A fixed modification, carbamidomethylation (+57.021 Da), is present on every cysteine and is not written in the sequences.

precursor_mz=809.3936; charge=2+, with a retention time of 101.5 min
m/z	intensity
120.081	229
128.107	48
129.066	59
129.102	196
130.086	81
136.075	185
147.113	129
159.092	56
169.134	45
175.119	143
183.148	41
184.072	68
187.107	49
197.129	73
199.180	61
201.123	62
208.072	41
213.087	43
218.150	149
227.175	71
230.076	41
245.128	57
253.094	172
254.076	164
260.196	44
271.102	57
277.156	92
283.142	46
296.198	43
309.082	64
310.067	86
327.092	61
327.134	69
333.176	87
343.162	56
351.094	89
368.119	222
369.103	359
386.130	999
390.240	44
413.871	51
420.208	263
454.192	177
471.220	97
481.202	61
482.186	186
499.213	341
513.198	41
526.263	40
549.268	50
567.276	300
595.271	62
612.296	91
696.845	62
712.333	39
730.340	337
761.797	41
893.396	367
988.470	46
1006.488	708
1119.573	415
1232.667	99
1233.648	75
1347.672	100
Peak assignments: no assignments
Ranking: not identified

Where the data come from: This one is from Mus musculus. Sample details: strain: C57BL/6; material: jejunum enterocytes. Proteins were cut into peptides with trypsin. MS/MS fragmentation: HCD.